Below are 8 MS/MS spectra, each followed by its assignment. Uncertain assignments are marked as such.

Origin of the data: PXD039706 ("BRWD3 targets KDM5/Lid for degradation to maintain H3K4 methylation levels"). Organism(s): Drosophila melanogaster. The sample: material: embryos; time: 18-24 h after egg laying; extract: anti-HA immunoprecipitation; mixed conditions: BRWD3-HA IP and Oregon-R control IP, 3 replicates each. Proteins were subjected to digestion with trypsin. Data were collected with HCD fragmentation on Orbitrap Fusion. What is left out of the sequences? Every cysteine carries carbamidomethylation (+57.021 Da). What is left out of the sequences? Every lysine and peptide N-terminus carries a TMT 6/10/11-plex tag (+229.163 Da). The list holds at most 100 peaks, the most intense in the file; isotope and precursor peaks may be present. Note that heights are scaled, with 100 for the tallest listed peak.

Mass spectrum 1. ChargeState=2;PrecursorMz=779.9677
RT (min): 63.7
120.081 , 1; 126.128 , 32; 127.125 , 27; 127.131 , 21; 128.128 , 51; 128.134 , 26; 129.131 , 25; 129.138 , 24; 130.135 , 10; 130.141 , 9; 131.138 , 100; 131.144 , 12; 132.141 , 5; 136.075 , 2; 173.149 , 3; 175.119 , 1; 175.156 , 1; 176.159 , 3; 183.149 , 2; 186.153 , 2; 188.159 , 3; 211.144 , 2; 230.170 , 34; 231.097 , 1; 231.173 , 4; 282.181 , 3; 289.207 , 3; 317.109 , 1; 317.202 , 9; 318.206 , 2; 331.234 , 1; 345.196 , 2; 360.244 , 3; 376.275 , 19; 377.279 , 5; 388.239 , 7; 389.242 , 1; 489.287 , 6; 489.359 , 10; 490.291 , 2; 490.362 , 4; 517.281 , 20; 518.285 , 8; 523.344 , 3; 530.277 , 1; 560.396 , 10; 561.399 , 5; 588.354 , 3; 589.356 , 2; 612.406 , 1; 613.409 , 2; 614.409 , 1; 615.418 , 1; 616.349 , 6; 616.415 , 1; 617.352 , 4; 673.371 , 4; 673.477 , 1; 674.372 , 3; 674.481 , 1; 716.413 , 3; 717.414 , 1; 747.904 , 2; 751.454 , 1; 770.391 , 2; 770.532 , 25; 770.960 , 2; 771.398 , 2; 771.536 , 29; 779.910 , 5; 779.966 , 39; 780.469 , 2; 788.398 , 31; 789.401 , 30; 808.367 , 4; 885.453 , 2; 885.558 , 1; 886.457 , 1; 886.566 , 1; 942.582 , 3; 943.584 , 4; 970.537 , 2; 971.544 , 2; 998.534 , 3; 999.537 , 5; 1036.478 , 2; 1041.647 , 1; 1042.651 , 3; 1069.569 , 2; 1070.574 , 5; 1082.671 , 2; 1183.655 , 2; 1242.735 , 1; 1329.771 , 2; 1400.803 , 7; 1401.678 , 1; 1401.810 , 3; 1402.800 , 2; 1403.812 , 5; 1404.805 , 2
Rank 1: SAEVGDPLALK via the M+1 peak
Certainty: 99%
Other candidates: -
Ions assigned: 131.138 reporter, 128.128 reporter, 230.170 intact tag, 126.128 reporter, 788.398 b6, 789.401 b6 M+1, 771.536 y5 M+1, 127.125 reporter, 128.134 reporter, 129.131 reporter, 770.532 y5, 129.138 reporter, 127.131 reporter, 517.281 b3, 376.275 y1, 131.144 reporter, 489.359 y2, 130.135 reporter, 560.396 y3, 317.202 b1, 130.141 reporter, 518.285 b3 M+1, 388.239 b2, 489.287 a3, 616.349 b4, 1070.574 b9 M+1, 561.399 y3 M+1, 132.141 reporter M+1, 377.279 y1 M+1, 999.537 b8 M+1, 943.584 y7 M+1, 617.352 b4 M+1, 673.371 b5, 490.362 y2 M+1, 231.173 intact tag M+1, 282.181 internal-PLA, 674.372 b5 M+1, 360.244 a2, 289.207 a1, 588.354 a4, 998.534 b8, 942.582 y7, 1042.651 y8 M+1, 1069.569 b9, 490.291 a3 M+1, 183.149 internal-PL-CO, 211.144 internal-PL, 771.398 b6-H2O M+1, 971.544 a8 M+1, 318.206 b1 M+1, 970.537 a8, 770.391 b6-H2O, 589.356 a4 M+1, 885.453 b7, 673.477 y4, 886.457 b7 M+1, 886.566 y6 M+1, 674.481 y4 M+1, 389.242 b2 M+1, 1041.647 y8, 885.558 y6

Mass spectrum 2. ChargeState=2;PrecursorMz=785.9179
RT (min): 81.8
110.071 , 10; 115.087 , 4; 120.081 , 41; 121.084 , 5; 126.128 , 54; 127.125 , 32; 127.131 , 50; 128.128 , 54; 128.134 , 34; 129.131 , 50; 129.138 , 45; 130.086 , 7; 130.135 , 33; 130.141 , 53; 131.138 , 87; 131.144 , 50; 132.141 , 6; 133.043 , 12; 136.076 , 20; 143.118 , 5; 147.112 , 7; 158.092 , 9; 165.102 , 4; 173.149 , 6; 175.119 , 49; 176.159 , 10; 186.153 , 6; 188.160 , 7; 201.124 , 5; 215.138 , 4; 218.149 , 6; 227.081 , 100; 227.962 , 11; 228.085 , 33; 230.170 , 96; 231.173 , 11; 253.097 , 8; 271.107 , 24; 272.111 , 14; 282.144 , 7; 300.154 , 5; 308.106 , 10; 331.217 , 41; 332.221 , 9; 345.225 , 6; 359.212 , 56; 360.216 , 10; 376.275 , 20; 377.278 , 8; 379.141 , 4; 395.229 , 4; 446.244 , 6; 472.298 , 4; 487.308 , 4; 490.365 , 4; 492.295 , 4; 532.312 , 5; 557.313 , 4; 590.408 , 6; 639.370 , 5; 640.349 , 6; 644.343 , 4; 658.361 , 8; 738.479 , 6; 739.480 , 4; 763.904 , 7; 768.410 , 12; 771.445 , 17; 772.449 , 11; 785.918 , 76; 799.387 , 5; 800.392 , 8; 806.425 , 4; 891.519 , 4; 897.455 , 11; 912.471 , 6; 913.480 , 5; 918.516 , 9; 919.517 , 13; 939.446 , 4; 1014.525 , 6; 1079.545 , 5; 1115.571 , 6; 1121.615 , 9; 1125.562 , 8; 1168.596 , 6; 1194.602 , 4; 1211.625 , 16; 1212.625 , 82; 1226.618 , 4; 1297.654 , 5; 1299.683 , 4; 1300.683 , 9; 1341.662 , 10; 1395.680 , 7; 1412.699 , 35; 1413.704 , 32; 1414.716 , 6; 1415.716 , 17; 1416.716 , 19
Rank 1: EPTTLFCFAVR via the M+1 peak
Certainty: 99%
Other candidates: -
Ions assigned: 230.170 intact tag, 131.138 reporter, 1212.625 y10 M+1, 359.212 b1, 128.128 reporter, 126.128 reporter, 130.141 reporter, 131.144 reporter, 127.131 reporter, 129.131 reporter, 175.119 y1, 129.138 reporter, 331.217 a1, 120.081 imm. F, 128.134 reporter, 130.135 reporter, 127.125 reporter, 771.445 b5, 1211.625 y10, 919.517 b6 M+1, 133.043 imm. C(cam), 231.173 intact tag M+1, 772.449 b5 M+1, 360.216 b1 M+1, 158.092 y1-NH3, 332.221 a1 M+1, 918.516 b6, 658.361 b4, 800.392 y6 M+1, 282.144 internal-PTT-H2O, 345.225 y3, 640.349 b4-H2O, 912.471 y7, 132.141 reporter M+1, 913.480 y7 M+1, 300.154 internal-PTT, 799.387 y6, 121.084 imm. F M+1, 557.313 b3, 1194.602 y10-NH3, 492.295 y4, 379.141 internal-CFA

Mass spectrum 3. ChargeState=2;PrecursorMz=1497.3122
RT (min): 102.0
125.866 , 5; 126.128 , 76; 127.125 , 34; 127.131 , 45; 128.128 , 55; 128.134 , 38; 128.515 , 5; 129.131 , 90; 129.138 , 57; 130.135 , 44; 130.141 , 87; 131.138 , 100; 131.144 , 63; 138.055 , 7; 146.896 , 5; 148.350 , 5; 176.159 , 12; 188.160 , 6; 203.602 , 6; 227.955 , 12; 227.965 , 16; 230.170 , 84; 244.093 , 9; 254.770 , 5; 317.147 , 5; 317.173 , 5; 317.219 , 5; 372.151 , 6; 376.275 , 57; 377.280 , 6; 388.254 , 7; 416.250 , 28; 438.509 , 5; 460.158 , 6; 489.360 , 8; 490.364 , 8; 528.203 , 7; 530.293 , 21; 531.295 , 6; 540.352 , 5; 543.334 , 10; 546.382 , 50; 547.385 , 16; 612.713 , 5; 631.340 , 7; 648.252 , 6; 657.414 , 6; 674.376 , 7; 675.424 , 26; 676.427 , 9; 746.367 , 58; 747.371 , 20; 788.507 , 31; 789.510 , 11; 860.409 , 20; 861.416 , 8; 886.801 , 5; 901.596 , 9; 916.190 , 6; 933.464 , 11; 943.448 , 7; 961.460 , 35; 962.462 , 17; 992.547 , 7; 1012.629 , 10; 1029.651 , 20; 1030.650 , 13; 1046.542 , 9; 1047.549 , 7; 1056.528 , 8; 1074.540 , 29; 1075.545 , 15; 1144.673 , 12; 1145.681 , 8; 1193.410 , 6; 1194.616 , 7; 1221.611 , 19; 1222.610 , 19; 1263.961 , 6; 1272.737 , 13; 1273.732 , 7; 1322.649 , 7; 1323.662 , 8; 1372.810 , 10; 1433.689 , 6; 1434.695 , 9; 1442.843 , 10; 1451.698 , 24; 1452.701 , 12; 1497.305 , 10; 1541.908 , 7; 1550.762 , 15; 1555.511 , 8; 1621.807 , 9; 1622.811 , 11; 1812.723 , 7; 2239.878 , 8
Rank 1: WNTDNTLFTEVAVQDQLLEGLK via the M+1 peak
Certainty: 99%
Other candidates: -
Ions assigned: 131.138 reporter, 129.131 reporter, 130.141 reporter, 230.170 intact tag, 126.128 reporter, 131.144 reporter, 746.367 b4, 129.138 reporter, 376.275 y1, 128.128 reporter, 546.382 y3, 127.131 reporter, 130.135 reporter, 128.134 reporter, 961.460 b6, 127.125 reporter, 788.507 y5, 1074.540 b7, 416.250 b1, 675.424 y4, 1451.698 b10, 530.293 b2, 1029.651 y7, 860.409 b5, 747.371 b4 M+1, 1221.611 b8, 1222.610 b8 M+1, 962.462 b6 M+1, 547.385 y3 M+1, 1550.762 b11, 1075.545 b7 M+1, 1272.737 y9, 1030.650 y7 M+1, 1144.673 y8, 1452.701 b10 M+1, 933.464 a6, 789.510 y5 M+1, 1622.811 b12 M+1, 1442.843 y11, 1012.629 y7-NH3, 244.093 internal-QD, 901.596 y6, 1434.695 b10-H2O M+1, 676.427 y4 M+1, 1046.542 a7, 1621.807 b12, 861.416 b5 M+1, 489.360 y2, 1056.528 b7-H2O, 1145.681 y8 M+1, 1323.662 b9 M+1, 1322.649 b9, 631.340 b3, 943.448 b6-H2O, 1541.908 y12, 388.254 a1, 1273.732 y9 M+1, 1047.549 a7 M+1, 372.151 internal-QDQ, 531.295 b2 M+1, 377.280 y1 M+1, 1433.689 b10-H2O, 657.414 y4-H2O

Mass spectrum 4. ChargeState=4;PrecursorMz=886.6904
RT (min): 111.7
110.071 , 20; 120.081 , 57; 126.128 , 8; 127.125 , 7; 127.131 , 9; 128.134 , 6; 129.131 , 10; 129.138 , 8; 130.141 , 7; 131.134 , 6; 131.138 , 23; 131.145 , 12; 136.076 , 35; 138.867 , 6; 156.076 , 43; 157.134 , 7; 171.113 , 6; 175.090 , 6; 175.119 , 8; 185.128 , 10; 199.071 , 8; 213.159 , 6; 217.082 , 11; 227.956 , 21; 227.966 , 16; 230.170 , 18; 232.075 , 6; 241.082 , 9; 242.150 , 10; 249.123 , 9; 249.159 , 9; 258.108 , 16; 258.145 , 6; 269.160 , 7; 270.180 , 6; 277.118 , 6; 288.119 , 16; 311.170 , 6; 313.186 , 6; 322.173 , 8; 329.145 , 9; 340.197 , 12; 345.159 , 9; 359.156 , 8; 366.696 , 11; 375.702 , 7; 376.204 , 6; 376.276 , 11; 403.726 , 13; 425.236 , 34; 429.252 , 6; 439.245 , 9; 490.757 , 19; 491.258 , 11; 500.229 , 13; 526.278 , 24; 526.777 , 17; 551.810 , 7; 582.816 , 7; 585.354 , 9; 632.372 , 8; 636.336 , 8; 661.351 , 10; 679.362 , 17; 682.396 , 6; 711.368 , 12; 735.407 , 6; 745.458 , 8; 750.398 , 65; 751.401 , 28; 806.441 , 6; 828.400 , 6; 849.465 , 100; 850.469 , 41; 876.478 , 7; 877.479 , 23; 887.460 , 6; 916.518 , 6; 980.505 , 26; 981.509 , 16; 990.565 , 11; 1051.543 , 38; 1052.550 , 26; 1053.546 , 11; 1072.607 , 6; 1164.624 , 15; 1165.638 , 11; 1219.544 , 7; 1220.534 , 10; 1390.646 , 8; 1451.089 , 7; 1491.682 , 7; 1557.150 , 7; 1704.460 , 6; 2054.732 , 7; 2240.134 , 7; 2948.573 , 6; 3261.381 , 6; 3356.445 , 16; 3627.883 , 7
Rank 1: FQSSAVMALQEASEAYLVGLFEDTNLCAIH
Certainty: 90%
Other candidates: -
Ions assigned: 849.465 b6, 750.398 b5, 120.081 imm. F, 156.076 y1, 850.469 b6 M+1, 1051.543 b8, 136.076 imm. Y, 751.401 b5 M+1, 980.505 b7, 1052.550 b8 M+1, 131.138 reporter, 110.071 imm. H, 230.170 intact tag, 679.362 b4, 981.509 b7 M+1, 258.108 internal-QE, 288.119 internal-EAS, 1164.624 b9, 500.229 y4, 131.145 reporter, 340.197 y3, 1053.546 b8 M+2, 217.082 internal-SE, 129.131 reporter, 185.128 internal-AL, 661.351 b4-H2O, 242.150 internal-LQ, 345.159 internal-LCA, 249.123 internal-FE-CO, 329.145 internal-QEA, 127.131 reporter, 129.138 reporter, 199.071 internal-SE-H2O, 359.156 internal-ASEA, 126.128 reporter, 130.141 reporter, 269.160 y2, 157.134 internal-AL-CO, 1219.544 y10, 127.125 reporter, 277.118 internal-FE, 828.400 y7, 171.113 internal-AV, 258.145 internal-SAV, 213.159 internal-LV, 270.180 internal-LVG, 128.134 reporter, 313.186 internal-ALQ, 232.075 internal-CA, 131.134 reporter

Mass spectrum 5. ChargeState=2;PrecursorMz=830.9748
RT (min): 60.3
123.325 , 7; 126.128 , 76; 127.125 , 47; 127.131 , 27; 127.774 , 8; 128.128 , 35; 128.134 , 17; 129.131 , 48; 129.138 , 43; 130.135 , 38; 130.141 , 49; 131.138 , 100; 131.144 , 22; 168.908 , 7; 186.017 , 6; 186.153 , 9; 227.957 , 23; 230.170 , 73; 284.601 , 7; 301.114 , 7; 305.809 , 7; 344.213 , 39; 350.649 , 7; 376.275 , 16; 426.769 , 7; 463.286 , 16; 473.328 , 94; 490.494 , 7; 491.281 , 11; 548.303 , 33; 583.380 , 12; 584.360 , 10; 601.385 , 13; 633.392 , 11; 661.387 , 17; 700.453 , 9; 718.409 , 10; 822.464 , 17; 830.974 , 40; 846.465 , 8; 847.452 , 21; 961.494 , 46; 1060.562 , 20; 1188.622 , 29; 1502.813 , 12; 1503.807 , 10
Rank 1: NFGIGQN[Deamidated]VQPK
Certainty: 55%
Other candidates: NFGIGQ[Deamidated]NVQPK [40%]
Ions assigned (best match): 131.138 reporter, 473.328 y2, 126.128 reporter, 230.170 intact tag, 130.141 reporter, 129.131 reporter, 127.125 reporter, 961.494 b7, 129.138 reporter, 830.974 precursor(2+), 344.213 b1, 130.135 reporter, 128.128 reporter, 548.303 b3, 1188.622 b9, 127.131 reporter, 131.144 reporter, 1060.562 b8, 822.464 precursor-NH3(2+), 128.134 reporter, 661.387 b4, 376.275 y1, 463.286 a2, 601.385 y3, 583.380 y3-H2O, 633.392 a4, 491.281 b2, 718.409 b5, 584.360 y3-NH3, 700.453 y4, 846.465 b6, 301.114 internal-GQN[Deamidated]

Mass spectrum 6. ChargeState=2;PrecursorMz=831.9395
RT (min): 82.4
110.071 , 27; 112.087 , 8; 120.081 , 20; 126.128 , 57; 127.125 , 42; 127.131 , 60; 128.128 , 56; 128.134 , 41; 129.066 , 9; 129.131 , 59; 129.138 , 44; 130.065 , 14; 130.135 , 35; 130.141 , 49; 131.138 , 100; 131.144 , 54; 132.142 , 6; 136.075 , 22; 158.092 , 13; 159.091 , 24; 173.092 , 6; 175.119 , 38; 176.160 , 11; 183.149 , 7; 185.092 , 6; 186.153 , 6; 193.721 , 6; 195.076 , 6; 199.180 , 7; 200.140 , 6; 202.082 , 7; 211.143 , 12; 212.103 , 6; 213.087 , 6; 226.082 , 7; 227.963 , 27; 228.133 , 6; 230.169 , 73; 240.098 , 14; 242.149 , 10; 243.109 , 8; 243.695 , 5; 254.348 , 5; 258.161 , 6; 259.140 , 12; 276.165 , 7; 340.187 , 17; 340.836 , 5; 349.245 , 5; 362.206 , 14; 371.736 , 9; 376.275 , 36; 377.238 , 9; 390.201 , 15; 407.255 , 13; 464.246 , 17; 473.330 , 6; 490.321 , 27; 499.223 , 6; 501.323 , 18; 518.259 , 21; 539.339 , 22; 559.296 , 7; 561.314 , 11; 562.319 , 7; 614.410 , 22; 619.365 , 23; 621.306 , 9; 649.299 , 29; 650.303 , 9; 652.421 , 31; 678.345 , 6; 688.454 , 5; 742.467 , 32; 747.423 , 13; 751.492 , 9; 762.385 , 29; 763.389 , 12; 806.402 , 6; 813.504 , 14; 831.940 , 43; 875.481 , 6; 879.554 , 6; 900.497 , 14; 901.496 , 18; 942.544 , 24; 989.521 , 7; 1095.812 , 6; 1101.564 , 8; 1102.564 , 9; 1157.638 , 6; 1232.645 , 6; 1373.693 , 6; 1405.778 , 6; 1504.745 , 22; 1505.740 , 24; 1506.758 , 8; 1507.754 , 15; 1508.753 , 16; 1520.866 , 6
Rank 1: CQMIPIEWVTR via the M+1 peak
Certainty: 99%
Other candidates: -
Ions assigned: 131.138 reporter, 230.169 intact tag, 127.131 reporter, 129.131 reporter, 126.128 reporter, 128.128 reporter, 131.144 reporter, 130.141 reporter, 129.138 reporter, 127.125 reporter, 128.134 reporter, 175.119 y1, 130.135 reporter, 762.385 b4, 649.299 b3, 159.091 imm. W, 518.259 b2, 901.496 y7 M+1, 340.187 internal-PIE, 390.201 b1, 900.497 y7, 362.206 a1, 158.092 y1-NH3, 763.389 b4 M+1, 259.140 y2-NH3, 561.314 y4, 650.303 b3 M+1, 621.306 a3, 1102.564 b7 M+1, 112.087 imm. R-NH3, 1101.564 b7, 562.319 y4 M+1, 276.165 y2, 132.142 reporter M+1

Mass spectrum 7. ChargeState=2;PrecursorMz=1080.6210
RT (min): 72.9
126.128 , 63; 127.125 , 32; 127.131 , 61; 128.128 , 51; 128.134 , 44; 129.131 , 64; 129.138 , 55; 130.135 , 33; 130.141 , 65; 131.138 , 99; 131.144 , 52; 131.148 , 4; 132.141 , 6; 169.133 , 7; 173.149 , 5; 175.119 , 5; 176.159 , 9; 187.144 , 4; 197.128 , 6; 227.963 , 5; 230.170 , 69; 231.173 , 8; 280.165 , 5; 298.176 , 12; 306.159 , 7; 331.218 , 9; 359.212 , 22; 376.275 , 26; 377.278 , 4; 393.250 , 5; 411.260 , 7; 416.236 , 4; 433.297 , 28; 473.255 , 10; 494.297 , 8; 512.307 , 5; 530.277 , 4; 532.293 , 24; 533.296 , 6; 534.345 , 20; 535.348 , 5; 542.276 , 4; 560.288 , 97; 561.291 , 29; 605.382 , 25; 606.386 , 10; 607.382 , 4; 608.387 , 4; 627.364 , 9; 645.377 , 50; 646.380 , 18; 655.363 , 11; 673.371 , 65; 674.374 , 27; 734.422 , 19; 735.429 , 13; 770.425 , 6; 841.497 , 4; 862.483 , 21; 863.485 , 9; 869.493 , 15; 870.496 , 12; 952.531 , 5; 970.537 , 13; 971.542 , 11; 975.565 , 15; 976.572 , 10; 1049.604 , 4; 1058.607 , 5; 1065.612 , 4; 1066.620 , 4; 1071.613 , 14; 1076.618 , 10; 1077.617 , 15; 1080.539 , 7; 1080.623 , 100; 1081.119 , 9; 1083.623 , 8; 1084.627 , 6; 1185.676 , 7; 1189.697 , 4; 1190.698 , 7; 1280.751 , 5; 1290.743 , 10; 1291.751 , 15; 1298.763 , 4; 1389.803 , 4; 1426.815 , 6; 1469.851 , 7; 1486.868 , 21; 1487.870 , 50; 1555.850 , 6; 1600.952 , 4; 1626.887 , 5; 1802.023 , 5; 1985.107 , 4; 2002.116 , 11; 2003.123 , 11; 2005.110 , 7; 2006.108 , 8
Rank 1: EGGSIPVTLTLQEATGK via the M+1 peak
Certainty: 99%
Other candidates: -
Ions assigned: 131.138 reporter, 560.288 b4, 230.170 intact tag, 130.141 reporter, 673.371 b5, 129.131 reporter, 126.128 reporter, 127.131 reporter, 129.138 reporter, 131.144 reporter, 128.128 reporter, 1487.870 y12 M+1, 645.377 a5, 128.134 reporter, 130.135 reporter, 127.125 reporter, 561.291 b4 M+1, 433.297 y2, 674.374 b5 M+1, 376.275 y1, 605.382 y4, 532.293 a4, 359.212 b1, 862.483 y6, 1486.868 y12, 534.345 y3, 734.422 y5, 646.380 a5 M+1, 869.493 b7, 1077.617 y8 M+1, 975.565 y7, 1291.751 y10 M+1, 1071.613 precursor-NH3(2+), 970.537 b8, 735.429 y5 M+1, 870.496 b7 M+1, 298.176 internal-SIP, 971.542 b8 M+1, 655.363 b5-H2O, 1290.743 y10, 976.572 y7 M+1, 606.386 y4 M+1, 1076.618 y8, 473.255 b3, 331.218 a1, 863.485 y6 M+1, 231.173 intact tag M+1, 1083.623 b9, 169.133 internal-PV-CO, 411.260 internal-IPVT, 1190.698 y9 M+1, 1469.851 y12-NH3, 132.141 reporter M+1, 533.296 a4 M+1, 770.425 b6, 197.128 internal-PV, 1084.627 b9 M+1, 535.348 y3 M+1, 280.165 internal-SIP-H2O, 1058.607 y8-H2O, 952.531 b8-H2O, 512.307 internal-PVTLT, 1189.697 y9, 1065.612 b9-H2O, 416.236 b2, 377.278 y1 M+1, 841.497 a7, 1389.803 y11, 542.276 b4-H2O, 1066.620 b9-H2O M+1, 131.148 reporter

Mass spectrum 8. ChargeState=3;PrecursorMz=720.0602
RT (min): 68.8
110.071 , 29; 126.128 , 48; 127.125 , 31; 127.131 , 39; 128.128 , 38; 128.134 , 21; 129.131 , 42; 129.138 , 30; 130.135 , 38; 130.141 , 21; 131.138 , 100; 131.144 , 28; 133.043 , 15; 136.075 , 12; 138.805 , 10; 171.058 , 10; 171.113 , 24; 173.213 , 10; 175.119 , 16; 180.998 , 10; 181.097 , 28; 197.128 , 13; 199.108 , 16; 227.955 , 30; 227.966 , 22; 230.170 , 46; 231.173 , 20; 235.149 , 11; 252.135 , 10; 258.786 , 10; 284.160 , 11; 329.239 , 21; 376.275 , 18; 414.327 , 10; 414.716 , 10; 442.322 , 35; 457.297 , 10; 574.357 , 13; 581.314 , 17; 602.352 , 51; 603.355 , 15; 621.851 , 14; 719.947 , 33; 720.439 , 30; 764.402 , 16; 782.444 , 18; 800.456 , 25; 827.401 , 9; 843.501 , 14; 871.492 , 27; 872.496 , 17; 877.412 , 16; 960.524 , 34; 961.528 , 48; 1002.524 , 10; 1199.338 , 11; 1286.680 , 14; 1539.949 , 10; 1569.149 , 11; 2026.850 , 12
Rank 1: VICPTAPTQPVSLNAGFR via the M+1 peak
Certainty: 90%
Other candidates: -
Ions assigned: 131.138 reporter, 602.352 b3, 126.128 reporter, 961.528 y9 M+1, 230.170 intact tag, 129.131 reporter, 127.131 reporter, 128.128 reporter, 130.135 reporter, 442.322 b2, 960.524 y9, 127.125 reporter, 129.138 reporter, 131.144 reporter, 871.492 b6, 800.456 b5, 128.134 reporter, 130.141 reporter, 329.239 b1, 782.444 b5-H2O, 872.496 b6 M+1, 764.402 y7, 175.119 y1, 133.043 imm. C(cam), 603.355 b3 M+1, 1286.680 y12, 574.357 a3, 284.160 internal-PVS, 414.327 a2